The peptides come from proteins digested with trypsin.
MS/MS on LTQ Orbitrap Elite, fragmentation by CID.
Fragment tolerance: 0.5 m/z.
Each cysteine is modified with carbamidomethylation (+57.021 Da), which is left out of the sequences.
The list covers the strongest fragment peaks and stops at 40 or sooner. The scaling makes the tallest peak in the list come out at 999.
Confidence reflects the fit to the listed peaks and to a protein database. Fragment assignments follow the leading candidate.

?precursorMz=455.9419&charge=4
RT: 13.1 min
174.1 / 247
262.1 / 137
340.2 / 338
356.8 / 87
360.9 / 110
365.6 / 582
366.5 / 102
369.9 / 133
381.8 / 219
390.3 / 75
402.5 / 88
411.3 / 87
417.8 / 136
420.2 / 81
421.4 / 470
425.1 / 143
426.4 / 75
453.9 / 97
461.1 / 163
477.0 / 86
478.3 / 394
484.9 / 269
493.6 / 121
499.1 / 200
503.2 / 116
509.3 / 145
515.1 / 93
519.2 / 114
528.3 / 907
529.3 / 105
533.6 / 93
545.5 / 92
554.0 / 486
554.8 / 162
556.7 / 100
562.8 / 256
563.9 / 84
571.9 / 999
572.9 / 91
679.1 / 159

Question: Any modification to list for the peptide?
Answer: Yes, dioxidation on W5 and oxidation on M8.

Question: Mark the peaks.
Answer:
mz,ion
411.3,y7++
484.9,y8++
528.3,y9++
571.9,y10++
478.3,y12+++
390.3,b3
461.1,b4
679.1,b5
340.2,b5++
262.1,y2 or b2

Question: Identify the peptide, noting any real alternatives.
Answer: TCQAW[Dioxidation]SSM[Oxidation]TPHSHSR, 90%

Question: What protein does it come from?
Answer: Apolipoprotein(a) (LPA, P08519), residues 162 to 176.

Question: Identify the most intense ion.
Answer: m/z 571.9 corresponds to y10++, i.e. the last 10 residues (SSMTPHSHSR), charge 2+.